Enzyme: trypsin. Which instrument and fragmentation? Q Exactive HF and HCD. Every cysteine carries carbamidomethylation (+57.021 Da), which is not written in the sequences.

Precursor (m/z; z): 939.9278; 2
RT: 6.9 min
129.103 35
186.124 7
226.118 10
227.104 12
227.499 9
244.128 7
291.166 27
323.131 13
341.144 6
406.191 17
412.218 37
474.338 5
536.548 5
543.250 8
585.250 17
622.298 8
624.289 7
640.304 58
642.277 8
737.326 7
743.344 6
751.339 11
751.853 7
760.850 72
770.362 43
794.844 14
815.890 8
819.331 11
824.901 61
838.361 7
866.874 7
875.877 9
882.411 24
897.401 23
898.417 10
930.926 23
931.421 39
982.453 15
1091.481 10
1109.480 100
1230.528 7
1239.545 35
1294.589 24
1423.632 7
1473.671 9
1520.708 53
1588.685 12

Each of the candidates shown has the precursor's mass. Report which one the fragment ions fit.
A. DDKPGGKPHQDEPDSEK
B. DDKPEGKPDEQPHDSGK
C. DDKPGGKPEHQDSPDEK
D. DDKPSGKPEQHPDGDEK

B
Matched fragment ions of the b and y series: 7 for A, 23 for B, 6 for C and 8 for D.

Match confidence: near certain, 99%
Peak annotations:
- y1-H2O, 129.103
- y2-H2O, 186.124
- internal QP, 226.118
- internal PE, 227.104
- internal DK, 244.128
- y3, 291.166
- b3-H2O, 341.144
- y4, 406.191
- internal KPEG, 412.218
- y5, 543.250
- b5, 585.250
- y6-H2O, 622.298
- y6, 640.304
- b6, 642.277
- b13²⁺, 737.326
- y7-NH3, 751.339
- y14-H2O²⁺, 751.853
- y14²⁺, 760.850
- b7, 770.362
- b14²⁺, 794.844
- y15-H2O²⁺, 815.890
- y15²⁺, 824.901
- b15²⁺, 838.361
- b16²⁺, 866.874
- y16²⁺, 882.411
- y8, 897.401
- prec-H2O²⁺, 930.926
- prec-NH3²⁺, 931.421
- b9, 982.453
- y10-H2O, 1091.481
- y10, 1109.480
- b11, 1239.545
- y12, 1294.589
- y13, 1423.632
- b13, 1473.671
- y14, 1520.708
- b14, 1588.685